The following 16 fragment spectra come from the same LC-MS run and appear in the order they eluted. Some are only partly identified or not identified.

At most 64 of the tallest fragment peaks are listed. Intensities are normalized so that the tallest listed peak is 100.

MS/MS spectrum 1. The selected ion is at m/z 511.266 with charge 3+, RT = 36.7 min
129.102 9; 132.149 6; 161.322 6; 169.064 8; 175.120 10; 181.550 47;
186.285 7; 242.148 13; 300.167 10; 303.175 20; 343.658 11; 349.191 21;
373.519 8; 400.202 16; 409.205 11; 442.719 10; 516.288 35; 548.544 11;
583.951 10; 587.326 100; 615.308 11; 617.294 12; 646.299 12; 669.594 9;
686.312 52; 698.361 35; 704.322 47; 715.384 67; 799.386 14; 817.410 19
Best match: [Carbamidomethyl]-NKSTESLQANVQR, 60%; else NK[Carbamidomethyl]STESLQANVQR, 15%
Positional isomers that this scan does not fully resolve.
Observed mass: 1530.776 Da
Fragment annotation under the best match: y1 = 175.12; int(LQ) = 242.15; b2 = 300.17; y2 = 303.18; b6-H2O++ = 343.66; b7-H2O++ = 400.20; b7++ = 409.21; y4 = 516.29; y5 = 587.33; b11++ = 615.31; b5 = 617.29; b6-H2O = 686.31; y6-NH3 = 698.36; b6 = 704.32; y6 = 715.38; b7-H2O = 799.39; b7 = 817.41

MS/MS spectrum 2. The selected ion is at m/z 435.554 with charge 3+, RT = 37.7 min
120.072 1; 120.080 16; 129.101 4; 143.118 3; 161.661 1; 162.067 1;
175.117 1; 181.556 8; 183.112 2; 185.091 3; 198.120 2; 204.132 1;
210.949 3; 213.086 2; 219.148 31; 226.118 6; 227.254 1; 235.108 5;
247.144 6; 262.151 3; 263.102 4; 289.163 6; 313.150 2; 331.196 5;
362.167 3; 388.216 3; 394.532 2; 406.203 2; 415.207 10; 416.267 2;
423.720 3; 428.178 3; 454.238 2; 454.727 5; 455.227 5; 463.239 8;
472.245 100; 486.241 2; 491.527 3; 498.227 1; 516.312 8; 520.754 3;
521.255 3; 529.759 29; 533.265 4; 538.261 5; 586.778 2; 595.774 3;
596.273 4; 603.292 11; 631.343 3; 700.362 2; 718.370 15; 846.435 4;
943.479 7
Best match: VFDPQSDK[Carbamidomethyl]PSK, 70%
Observed mass: 1303.640 Da
Fragment annotation: Imm-F = 120.08; y1-H2O = 129.10; int(PS) = 185.09; int(DP) = 213.09; a2 = 219.15; int(PQ) = 226.12; int(FD-CO) = 235.11; b2 = 247.14; int(FD) = 263.10; int(PQS) = 313.15; y3 = 331.20; b3 = 362.17; y7-NH3++ = 415.21; y7++ = 423.72; int(DPQS) = 428.18; y8-H2O++ = 463.24; y8++ = 472.25; y4 = 516.31; y9-H2O++ = 520.75; y9-H2O++ iso1 = 521.26; y9++ = 529.76; y10++ = 603.29; y5 = 631.34; y6-H2O = 700.36; y6 = 718.37; y7 = 846.44; y8 = 943.48

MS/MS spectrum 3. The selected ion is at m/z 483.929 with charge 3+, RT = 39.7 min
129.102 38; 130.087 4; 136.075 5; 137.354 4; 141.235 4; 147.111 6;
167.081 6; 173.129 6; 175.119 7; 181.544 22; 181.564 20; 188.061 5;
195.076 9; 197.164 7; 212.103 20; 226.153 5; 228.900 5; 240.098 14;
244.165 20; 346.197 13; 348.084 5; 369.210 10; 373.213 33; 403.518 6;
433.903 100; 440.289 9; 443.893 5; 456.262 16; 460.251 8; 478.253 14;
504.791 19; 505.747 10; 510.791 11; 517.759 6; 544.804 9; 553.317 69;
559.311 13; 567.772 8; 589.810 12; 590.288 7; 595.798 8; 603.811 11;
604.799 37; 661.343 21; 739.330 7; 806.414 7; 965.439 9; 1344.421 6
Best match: KISSDLDGH[Carbamidomethyl]PVPK, 70%
Observed mass: 1448.765 Da
Fragment annotation: y1-H2O = 129.10; y1-NH3 = 130.09; y1 = 147.11; y2-H2O = 226.15; y2 = 244.17; y6++ = 346.20; y4 = 440.29; y8++ = 460.25; prec-NH3+++ = 478.25; b9++ = 505.75; y9++ = 517.76; y11-H2O++ = 595.80; b11++ = 603.81; y11++ = 604.80; y12++ = 661.34; y7 = 806.41

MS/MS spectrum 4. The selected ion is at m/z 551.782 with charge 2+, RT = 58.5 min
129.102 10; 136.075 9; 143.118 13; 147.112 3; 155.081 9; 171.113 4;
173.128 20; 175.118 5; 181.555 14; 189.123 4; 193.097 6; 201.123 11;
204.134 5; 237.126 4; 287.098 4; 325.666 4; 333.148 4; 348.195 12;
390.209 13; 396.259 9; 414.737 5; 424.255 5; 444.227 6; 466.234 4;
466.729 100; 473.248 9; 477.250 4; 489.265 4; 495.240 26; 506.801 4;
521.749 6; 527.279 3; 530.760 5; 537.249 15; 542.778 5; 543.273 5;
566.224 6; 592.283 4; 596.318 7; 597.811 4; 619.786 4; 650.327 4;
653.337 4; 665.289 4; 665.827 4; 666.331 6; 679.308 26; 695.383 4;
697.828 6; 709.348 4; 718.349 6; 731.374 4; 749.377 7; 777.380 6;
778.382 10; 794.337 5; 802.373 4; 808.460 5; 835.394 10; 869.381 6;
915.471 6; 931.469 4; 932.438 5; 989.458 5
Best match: LGPGVSDIC[Carbamidomethyl]K[Carbamidomethyl], 35%; else LGPGVSD[Carbamidomethyl]IC[Carbamidomethyl]K, 25%
Positional isomers that this scan does not fully resolve.
Observed mass: 1101.549 Da
Fragment annotation under the best match: a2 = 143.12; int(GP) = 155.08; b2 = 171.11; y1 = 204.13; a5 = 396.26; b5 = 424.26; y8++ = 466.73; y3 = 477.25; y9++ = 495.24; prec-H2O++ = 542.78; prec-NH3++ = 543.27; y4 = 592.28; y5 = 679.31; y6 = 778.38; y7 = 835.39; y8 = 932.44

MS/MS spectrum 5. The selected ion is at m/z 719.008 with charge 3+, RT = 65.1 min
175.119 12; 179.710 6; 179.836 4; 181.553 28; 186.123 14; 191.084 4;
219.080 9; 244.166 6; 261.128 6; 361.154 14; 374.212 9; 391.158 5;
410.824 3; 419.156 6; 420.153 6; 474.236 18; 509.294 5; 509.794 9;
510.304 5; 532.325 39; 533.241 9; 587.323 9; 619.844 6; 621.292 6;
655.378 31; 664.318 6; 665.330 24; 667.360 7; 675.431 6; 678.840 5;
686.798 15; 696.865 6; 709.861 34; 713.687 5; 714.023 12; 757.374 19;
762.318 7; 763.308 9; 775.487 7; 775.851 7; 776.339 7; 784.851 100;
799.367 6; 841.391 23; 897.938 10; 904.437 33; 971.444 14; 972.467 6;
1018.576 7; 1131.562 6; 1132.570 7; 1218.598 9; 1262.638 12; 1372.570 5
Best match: NVM[Oxidation]LLPVGSADDGAH[Carbamidomethyl]SQNEK, 20%; else NVM[Oxidation]LLPVGSADDGAHSQNE[Carbamidomethyl]K, 10%
Positional isomers that this scan does not fully resolve.
Observed mass: 2154.002 Da
Fragment annotation under the best match: a2 = 186.12; b3 = 361.15; int(M[Oxidation]LL) = 374.21; b4 = 474.24; b5 = 587.32; y13++ = 686.80; y15-H2O++ = 775.85; y15-NH3++ = 776.34; y15++ = 784.85; y6 = 799.37; y16++ = 841.39; y17++ = 897.94; y18++ = 971.44; y13 = 1372.57

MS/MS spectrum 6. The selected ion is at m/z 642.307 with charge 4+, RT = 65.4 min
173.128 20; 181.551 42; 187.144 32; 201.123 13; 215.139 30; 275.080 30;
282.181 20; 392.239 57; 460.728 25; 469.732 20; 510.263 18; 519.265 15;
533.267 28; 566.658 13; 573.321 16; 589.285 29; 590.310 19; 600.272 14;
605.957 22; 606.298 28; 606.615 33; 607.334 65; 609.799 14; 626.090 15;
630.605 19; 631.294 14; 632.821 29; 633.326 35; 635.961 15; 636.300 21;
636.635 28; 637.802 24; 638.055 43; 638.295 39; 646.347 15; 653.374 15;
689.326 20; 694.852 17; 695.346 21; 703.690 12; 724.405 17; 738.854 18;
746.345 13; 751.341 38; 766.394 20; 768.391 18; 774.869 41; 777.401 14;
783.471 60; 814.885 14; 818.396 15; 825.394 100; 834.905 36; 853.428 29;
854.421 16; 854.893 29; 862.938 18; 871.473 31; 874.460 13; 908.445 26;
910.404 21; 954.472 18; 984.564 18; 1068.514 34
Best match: [Carbamidomethyl]-HQEGEIFDTEKEKYEITEQR, 15%; else H[Carbamidomethyl]QEGEIFDTEKEKYEITEQR, 10%; else HQEGE[Carbamidomethyl]IFDTEKEKYEITEQR, 5%
Positional isomers that this scan does not fully resolve.
Observed mass: 2565.199 Da
Fragment annotation under the best match: y7-H2O++ = 460.73; y7++ = 469.73; y4 = 533.27; y9-H2O++ = 589.29; y14+++ = 605.96; prec-H2O++++ = 637.80; prec-NH3++++ = 638.06; y5 = 646.35; b6 = 751.34; y12-H2O++ = 768.39; y12++ = 777.40; b13++ = 814.89; y13++ = 834.91; y14++ = 908.45

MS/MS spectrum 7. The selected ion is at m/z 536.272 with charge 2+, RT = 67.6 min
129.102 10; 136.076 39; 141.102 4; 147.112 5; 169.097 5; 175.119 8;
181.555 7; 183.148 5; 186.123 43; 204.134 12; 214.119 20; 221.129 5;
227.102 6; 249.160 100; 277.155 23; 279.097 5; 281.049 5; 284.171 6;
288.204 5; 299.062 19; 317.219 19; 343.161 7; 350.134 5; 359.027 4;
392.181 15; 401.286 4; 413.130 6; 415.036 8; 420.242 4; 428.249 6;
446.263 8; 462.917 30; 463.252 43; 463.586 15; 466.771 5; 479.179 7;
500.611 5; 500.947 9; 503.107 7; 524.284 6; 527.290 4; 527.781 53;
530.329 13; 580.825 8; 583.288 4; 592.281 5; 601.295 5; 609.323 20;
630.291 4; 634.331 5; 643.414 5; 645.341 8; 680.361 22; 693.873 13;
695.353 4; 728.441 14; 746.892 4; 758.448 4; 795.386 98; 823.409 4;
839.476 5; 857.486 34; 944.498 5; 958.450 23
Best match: LYDAYELK[Carbamidomethyl], 65%
Observed mass: 1070.529 Da
Fragment annotation: Imm-Y = 136.08; y1-H2O = 186.12; y1 = 204.13; a2 = 249.16; b2 = 277.16; int(YD) = 279.10; y2 = 317.22; int(YDA) = 350.13; b3 = 392.18; y3-H2O = 428.25; y3 = 446.26; int(DAYE) = 479.18; y4 = 609.32; y5 = 680.36; y6 = 795.39; y7 = 958.45

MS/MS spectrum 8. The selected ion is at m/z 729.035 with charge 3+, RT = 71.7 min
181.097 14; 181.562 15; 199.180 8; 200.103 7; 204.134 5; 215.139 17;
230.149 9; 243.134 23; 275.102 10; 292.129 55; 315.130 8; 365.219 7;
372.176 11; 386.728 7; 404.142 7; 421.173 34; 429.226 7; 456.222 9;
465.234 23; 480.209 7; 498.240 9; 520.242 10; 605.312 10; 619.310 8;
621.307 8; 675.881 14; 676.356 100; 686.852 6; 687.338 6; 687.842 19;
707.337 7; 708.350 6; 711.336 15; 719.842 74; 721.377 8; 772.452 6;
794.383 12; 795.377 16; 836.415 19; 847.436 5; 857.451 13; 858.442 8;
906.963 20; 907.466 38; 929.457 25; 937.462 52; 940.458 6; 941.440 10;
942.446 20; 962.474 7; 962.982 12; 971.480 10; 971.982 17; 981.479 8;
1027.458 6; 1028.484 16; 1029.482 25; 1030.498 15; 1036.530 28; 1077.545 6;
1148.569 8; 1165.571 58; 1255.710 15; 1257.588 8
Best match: LEEPEESKVLTPEEQLADK as its M+1 isotope, 70%
Observed mass: 2184.083 Da (M+1 peak)
Fragment annotation: a2 = 215.14; b2 = 243.13; b3 = 372.18; y4-NH3 = 429.23; y8-H2O++ = 456.22; y8++ = 465.23; b11-H2O++ = 619.31; y15++ = 858.44; y16++ = 906.96; y16++ iso1 = 907.47; y8 = 929.46; b8 = 942.45; y17-H2O++ = 962.47; y17-NH3++ = 962.98; y17++ = 971.48; y17++ iso1 = 971.98; y9 = 1030.50

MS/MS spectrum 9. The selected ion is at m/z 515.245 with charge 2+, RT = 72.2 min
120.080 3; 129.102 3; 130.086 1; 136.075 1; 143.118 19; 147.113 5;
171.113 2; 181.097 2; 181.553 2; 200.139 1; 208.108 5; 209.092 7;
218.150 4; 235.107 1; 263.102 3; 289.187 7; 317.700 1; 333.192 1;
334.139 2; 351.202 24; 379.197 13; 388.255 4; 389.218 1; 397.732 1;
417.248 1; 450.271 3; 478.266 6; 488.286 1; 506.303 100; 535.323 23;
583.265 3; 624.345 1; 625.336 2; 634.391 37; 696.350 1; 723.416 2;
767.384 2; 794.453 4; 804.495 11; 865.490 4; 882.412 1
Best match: FDAIM[Oxidation]NFR, 75%
Observed mass: 1028.475 Da
Fragment annotation: Imm-F = 120.08; a2 = 235.11; b2 = 263.10; b3 = 334.14; y4 = 583.27; y5 = 696.35; y6 = 767.38; y7 = 882.41

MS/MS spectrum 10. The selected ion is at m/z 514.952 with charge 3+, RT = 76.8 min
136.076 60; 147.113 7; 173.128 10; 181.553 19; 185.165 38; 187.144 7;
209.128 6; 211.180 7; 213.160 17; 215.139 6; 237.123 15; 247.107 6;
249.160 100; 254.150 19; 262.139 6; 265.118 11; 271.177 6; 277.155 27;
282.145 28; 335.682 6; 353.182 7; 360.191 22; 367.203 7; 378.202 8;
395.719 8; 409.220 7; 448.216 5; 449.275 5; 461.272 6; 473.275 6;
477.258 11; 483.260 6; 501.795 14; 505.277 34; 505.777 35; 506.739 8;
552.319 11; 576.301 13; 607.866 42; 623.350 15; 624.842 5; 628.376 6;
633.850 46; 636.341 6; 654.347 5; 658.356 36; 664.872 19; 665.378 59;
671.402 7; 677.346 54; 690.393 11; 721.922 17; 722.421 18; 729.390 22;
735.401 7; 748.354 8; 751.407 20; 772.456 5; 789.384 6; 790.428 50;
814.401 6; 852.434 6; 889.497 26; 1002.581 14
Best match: YLYTLVITDK[Carbamidomethyl]EK, 50%; else YLYTLVITDKE[Carbamidomethyl]K, 20%
Positional isomers that this scan does not fully resolve.
Observed mass: 1541.834 Da
Fragment annotation under the best match: Imm-Y = 136.08; y1 = 147.11; int(LV-CO) = 185.17; int(TL-CO) = 187.14; int(LV) = 213.16; int(TL) = 215.14; int(YT-CO) = 237.12; int(YT-H2O) = 247.11; a2 = 249.16; int(YT) = 265.12; b2 = 277.16; int(LYT-H2O) = 360.19; int(LYT) = 378.20; y6++ = 395.72; y3 = 461.27; y8++ = 501.80; y9++ = 552.32; y4 = 576.30; y10-H2O++ = 624.84; y10++ = 633.85; b5-H2O = 636.34; b5 = 654.35; y5 = 677.35; y11++ = 690.39; b6-H2O = 735.40; y6 = 790.43; y7 = 889.50; y8 = 1002.58

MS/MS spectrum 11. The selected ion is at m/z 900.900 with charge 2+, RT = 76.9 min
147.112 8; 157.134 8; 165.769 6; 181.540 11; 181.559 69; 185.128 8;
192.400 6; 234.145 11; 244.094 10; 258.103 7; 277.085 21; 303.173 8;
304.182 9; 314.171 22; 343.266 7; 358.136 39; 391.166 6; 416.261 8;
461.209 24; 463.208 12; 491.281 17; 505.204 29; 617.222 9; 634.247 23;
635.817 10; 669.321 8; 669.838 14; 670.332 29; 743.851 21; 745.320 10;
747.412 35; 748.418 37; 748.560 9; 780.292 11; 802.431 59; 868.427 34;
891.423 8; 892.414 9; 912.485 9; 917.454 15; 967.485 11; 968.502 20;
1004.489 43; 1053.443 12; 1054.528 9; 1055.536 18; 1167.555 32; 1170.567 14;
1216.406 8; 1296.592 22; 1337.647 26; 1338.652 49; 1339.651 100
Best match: [Carbamidomethyl]-ADNFEYSDPVDGSISK, 60%; else AD[Carbamidomethyl]NFEYSDPVDGSISK, 10%
Positional isomers that this scan does not fully resolve.
Observed mass: 1799.785 Da
Fragment annotation under the best match: y1 = 147.11; y2 = 234.15; b2 = 244.09; b3 = 358.14; y5 = 491.28; b4 = 505.20; b5-NH3 = 617.22; b5 = 634.25; b6-NH3 = 780.29; y8 = 802.43; y9 = 917.45; y10 = 1004.49; y11 = 1167.56; y12 = 1296.59

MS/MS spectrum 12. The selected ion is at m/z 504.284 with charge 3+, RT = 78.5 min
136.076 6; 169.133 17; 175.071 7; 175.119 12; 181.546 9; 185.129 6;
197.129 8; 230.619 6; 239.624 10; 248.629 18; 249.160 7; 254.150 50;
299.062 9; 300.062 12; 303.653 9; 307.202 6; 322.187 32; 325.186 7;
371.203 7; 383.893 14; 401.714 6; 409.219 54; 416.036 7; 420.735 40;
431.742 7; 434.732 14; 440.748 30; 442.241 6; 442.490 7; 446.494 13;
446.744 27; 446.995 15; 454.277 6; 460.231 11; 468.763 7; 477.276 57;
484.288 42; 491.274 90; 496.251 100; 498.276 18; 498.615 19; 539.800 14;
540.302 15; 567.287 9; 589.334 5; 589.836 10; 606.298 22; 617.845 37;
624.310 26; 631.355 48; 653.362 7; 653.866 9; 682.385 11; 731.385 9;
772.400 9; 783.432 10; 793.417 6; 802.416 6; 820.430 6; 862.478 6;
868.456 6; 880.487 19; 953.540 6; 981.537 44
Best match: RVDLFPTDIGLHK, 99%
Organism: Mus musculus
Observed mass: 1509.830 Da
Peptide ends: one end was not made by the enzyme
Stretches of unproven order: R1-D3, D8-I9, G10-K13
Fragment annotation: b3 = 371.20; y8-H2O++ = 431.74; y8++ = 440.75; y4 = 454.28; b4 = 484.29; prec-H2O+++ = 498.28; prec-H2O+++ iso1 = 498.62; b5 = 631.36; y6 = 682.39; y7 = 783.43; y8-H2O = 862.48; y8 = 880.49

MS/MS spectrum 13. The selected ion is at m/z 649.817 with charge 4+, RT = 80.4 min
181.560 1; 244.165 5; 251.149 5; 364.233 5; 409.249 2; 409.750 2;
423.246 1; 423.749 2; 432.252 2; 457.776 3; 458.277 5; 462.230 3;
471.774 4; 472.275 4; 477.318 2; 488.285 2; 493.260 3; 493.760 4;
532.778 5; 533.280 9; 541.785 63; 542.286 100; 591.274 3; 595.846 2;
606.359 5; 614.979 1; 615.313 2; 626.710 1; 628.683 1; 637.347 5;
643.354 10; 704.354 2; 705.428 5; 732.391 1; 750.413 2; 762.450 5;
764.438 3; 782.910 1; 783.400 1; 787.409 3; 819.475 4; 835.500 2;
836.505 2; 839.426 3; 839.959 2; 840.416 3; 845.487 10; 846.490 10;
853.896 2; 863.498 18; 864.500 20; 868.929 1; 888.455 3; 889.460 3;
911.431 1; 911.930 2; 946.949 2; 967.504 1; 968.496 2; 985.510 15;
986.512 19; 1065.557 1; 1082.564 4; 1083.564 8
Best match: none found
Observed mass: 2595.239 Da

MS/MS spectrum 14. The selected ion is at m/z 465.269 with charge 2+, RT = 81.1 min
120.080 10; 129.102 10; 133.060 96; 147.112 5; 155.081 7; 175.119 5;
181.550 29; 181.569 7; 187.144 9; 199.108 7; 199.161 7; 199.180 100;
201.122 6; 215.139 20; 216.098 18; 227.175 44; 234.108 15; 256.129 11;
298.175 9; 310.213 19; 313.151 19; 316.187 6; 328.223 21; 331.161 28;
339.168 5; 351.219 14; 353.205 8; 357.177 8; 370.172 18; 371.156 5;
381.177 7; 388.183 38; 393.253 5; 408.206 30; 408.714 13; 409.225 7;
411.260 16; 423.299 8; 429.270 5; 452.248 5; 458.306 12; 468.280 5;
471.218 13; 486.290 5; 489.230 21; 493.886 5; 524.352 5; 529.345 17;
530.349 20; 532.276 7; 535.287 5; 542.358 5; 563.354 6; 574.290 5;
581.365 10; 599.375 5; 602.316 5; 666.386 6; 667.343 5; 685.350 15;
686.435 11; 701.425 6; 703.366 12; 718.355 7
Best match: IITLTGPTN, 99%
Organism: Mus musculus
Observed mass: 928.523 Da
Peptide ends: one end was not made by the enzyme
Stretches of unproven order: none
Fragment annotation: y1 = 133.06; int(GP) = 155.08; int(IT-CO) = 187.14; int(PT) = 199.11; a2 = 199.18; int(IT) = 215.14; y2-H2O = 216.10; b2 = 227.18; y2 = 234.11; int(TGP) = 256.13; int(TLT-H2O) = 298.18; b3-H2O = 310.21; y3-H2O = 313.15; int(TLT) = 316.19; b3 = 328.22; y3 = 331.16; int(TGPT) = 357.18; y4-H2O = 370.17; y4-NH3 = 371.16; y4 = 388.18; b4-H2O = 423.30; int(ITLT) = 429.27; y5-H2O = 471.22; y5 = 489.23; b5 = 542.36; b6-H2O = 581.37; b6 = 599.38; y6 = 602.32; y7-H2O = 685.35; y7 = 703.37

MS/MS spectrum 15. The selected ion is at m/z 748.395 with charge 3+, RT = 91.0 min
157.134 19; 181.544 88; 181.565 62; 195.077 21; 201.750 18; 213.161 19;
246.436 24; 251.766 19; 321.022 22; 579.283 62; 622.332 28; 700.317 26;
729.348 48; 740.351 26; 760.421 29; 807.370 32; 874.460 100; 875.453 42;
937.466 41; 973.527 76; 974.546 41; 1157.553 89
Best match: VGSHITGGDIYGIVNE[Carbamidomethyl]NSLIK, 30%; else VGSHITGGDIYGIVNENSLIK[Carbamidomethyl], 5%
Positional isomers that this scan does not fully resolve.
Observed mass: 2242.163 Da
Fragment annotation under the best match: int(IV) = 213.16; b12++ = 579.28; y6 = 760.42; y7 = 874.46; y16++ = 875.45; b10 = 937.47; y8 = 973.53; b12 = 1157.55

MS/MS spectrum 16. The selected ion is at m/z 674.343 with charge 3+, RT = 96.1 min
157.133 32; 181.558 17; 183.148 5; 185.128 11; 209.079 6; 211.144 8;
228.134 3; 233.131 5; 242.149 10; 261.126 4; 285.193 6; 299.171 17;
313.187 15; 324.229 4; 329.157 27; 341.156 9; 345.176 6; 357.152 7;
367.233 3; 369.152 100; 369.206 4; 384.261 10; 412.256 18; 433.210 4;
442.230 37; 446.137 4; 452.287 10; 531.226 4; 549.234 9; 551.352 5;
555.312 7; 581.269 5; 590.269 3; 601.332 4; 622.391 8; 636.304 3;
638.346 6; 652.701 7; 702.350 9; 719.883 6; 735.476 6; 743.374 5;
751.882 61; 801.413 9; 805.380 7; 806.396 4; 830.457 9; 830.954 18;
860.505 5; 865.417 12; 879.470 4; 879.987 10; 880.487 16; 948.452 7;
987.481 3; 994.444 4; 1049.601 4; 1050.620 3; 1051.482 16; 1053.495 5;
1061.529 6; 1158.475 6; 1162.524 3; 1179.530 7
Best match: AIGAVPLIQGEYM[Oxidation]IP[Oxidation]C[Carbamidomethyl]EK, 30%
Observed mass: 2020.007 Da
Fragment annotation: a2 = 157.13; b2 = 185.13; b3 = 242.15; a4 = 285.19; b4 = 313.19; a5 = 384.26; b5 = 412.26; y4-H2O = 531.23; y4 = 549.23; b7 = 622.39; b8 = 735.48; y13++ = 805.38; b11 = 1049.60; y9 = 1158.48

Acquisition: Organism(s): Mus musculus. Digestion was done with trypsin. Fragment spectra were generated by HCD and measured on LTQ Orbitrap Elite.